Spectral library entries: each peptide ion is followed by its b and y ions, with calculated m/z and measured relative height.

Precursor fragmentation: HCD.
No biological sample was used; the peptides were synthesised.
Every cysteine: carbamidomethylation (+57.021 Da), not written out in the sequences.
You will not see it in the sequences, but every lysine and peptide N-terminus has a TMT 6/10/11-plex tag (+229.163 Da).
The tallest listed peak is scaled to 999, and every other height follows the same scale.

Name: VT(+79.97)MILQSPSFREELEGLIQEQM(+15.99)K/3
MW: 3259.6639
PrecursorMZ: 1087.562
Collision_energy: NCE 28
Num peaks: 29
329.239 380 b(1)
376.276 270 y(1)
510.253 539 b(2)
523.311 150 y(2)
641.293 170 b(3)
651.370 140 y(3)
754.377 410 b(4)
780.412 110 y(4)
785.407 80 b(11)++
849.928 100 b(12)++
867.461 260 b(5)
908.471 280 y(5)
914.449 180 b(13)++
970.991 90 b(14)++
995.520 320 b(6)
1021.555 190 y(6)
1035.513 619 b(15)++
1082.552 519 b(7)
1090.067 290 y(16)++
1120.565 250 b(17)++
1133.583 470 y(17)++
1177.107 280 b(18)++
1191.661 310 y(8)
1197.612 280 y(18)++
1241.137 130 b(19)++
1254.154 440 y(19)++
1305.658 80 b(20)++
1310.696 250 y(20)++
1376.217 999 y(21)++

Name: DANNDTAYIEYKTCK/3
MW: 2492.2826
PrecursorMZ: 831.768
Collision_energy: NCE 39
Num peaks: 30
345.197 999 b(1)
376.276 490 y(1)
416.234 340 b(2)
497.810 110 y(4)++
530.277 340 b(3)
536.306 380 y(2)
579.341 300 y(5)++
637.354 519 y(3)
643.863 130 y(6)++
644.320 200 b(4)
700.405 110 y(7)++
759.347 739 b(5)
781.936 90 y(8)++
817.455 80 y(9)++
860.395 210 b(6)
867.979 120 y(10)++
928.975 50 b(12)++
931.432 380 b(7)
979.499 20 b(13)++
994.612 100 y(4)
1059.514 20 b(14)++
1075.054 30 y(14)++
1094.495 230 b(8)
1157.675 90 y(5)
1207.579 80 b(9)
1286.718 120 y(6)
1336.622 70 b(10)
1399.802 50 y(7)
1499.685 20 b(11)
1562.865 20 y(8)

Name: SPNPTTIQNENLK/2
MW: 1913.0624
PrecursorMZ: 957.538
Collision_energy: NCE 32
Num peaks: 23
317.202 999 b(1)
376.276 480 y(1)
489.360 150 y(2)
528.298 569 b(3)
603.403 230 y(3)
625.351 40 b(4)
693.893 220 y(10)++
726.398 130 b(5)
732.445 140 y(4)
750.915 30 y(11)++
799.441 310 y(12)++
827.446 160 b(6)
846.488 210 y(5)
940.530 220 b(7)
974.547 290 y(6)
1068.589 50 b(8)
1087.631 110 y(7)
1182.632 30 b(9)
1188.679 90 y(8)
1311.674 30 b(10)
1386.779 110 y(10)
1538.801 30 b(12)
1597.875 50 y(12)

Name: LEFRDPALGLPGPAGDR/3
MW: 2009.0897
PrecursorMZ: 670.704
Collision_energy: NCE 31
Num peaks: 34
175.119 370 y(1)
258.132 20 y(5)++
335.169 230 y(7)++
343.254 50 b(1)
347.167 10 y(3)
388.237 90 b(4)++
391.711 10 y(8)++
445.750 999 b(5)++
472.297 190 b(2)
515.257 50 y(5)
529.795 60 b(7)++
586.337 80 b(8)++
614.848 180 b(9)++
618.323 50 y(13)++
619.365 20 b(3)
669.331 529 y(7)
719.916 40 b(11)++
748.427 120 b(12)++
769.907 240 y(15)++
782.416 30 y(8)
832.472 60 b(14)++
834.429 40 y(16)++
839.437 150 y(9)
860.983 20 b(15)++
890.493 20 b(5)
918.496 320 b(16)++
952.521 60 y(10)
1023.558 10 y(11)
1058.583 10 b(7)
1120.611 480 y(12)
1171.667 10 b(8)
1228.689 40 b(9)
1235.638 30 y(13)
1341.773 100 b(10)

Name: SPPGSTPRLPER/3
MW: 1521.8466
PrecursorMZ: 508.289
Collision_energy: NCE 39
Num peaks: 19
175.119 999 y(1)
201.111 10 y(3)++
317.202 629 b(1)
401.214 240 y(3)
414.255 70 b(2)
434.754 20 y(7)++
478.270 20 y(8)++
505.285 180 b(8)++
506.780 30 y(9)++
514.298 220 y(4)
555.307 200 y(10)++
561.827 70 b(9)++
568.329 310 b(4)
603.833 669 y(11)++
655.361 220 b(5)
674.875 270 b(11)++
756.409 80 b(6)
767.452 20 y(6)
1109.606 20 y(10)

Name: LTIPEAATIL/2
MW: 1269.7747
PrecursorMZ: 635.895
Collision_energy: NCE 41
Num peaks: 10
132.102 10 y(1)
245.186 50 y(2)
343.254 110 b(1)
444.302 420 b(2)
557.386 999 b(3)
654.439 10 b(4)
783.481 549 b(5)
854.518 200 b(6)
925.556 80 b(7)
1026.603 20 b(8)

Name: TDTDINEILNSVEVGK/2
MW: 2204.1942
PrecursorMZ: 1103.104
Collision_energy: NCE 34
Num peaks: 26
331.218 190 b(1)
376.276 270 y(1)
433.297 779 y(2)
446.245 529 b(2)
532.366 460 y(3)
547.292 170 b(3)
661.408 420 y(4)
662.319 999 b(4)
760.477 160 y(5)
775.404 330 b(5)
847.509 280 y(6)
889.446 200 b(6)
961.552 400 y(7)
1018.489 589 b(7)
1074.636 380 y(8)
1131.573 460 b(8)
1187.720 190 y(9)
1244.657 270 b(9)
1316.762 80 y(10)
1358.700 150 b(10)
1430.805 180 y(11)
1445.732 80 b(11)
1543.889 170 y(12)
1673.843 110 b(13)
1759.964 60 y(14)
1772.911 70 b(14)

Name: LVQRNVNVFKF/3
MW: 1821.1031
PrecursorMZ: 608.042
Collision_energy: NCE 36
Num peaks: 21
166.086 240 y(1)
343.254 350 b(1)
363.745 310 b(4)++
420.766 130 b(5)++
442.323 380 b(2)
470.301 60 b(6)++
523.344 619 y(2)
527.322 470 b(7)++
570.381 390 b(3)
576.856 150 b(8)++
626.872 80 y(8)++
650.390 190 b(9)++
670.413 999 y(3)
690.901 120 y(9)++
740.435 380 y(10)++
769.481 440 y(4)
883.524 519 y(5)
982.592 180 y(6)
1096.635 280 y(7)
1152.705 160 b(8)
1299.773 150 b(9)

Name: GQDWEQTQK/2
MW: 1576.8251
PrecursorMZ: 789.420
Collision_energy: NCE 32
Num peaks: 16
287.192 80 b(1)
376.276 320 y(1)
415.250 120 b(2)
504.334 170 y(2)
530.277 999 b(3)
605.382 210 y(3)
716.357 120 b(4)
733.441 240 y(4)
845.399 260 b(5)
862.483 160 y(5)
973.458 170 b(6)
1048.562 549 y(6)
1074.505 90 b(7)
1163.589 90 y(7)
1202.564 120 b(8)
1291.648 30 y(8)

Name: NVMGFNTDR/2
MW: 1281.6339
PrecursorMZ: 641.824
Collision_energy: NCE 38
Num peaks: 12
175.119 999 y(1)
290.146 370 y(2)
344.213 240 b(1)
443.282 220 b(2)
574.322 110 b(3)
631.344 180 b(4)
709.326 70 y(6)
778.412 100 b(5)
840.367 80 y(7)
892.455 60 b(6)
939.435 70 y(8)
1108.529 120 b(8)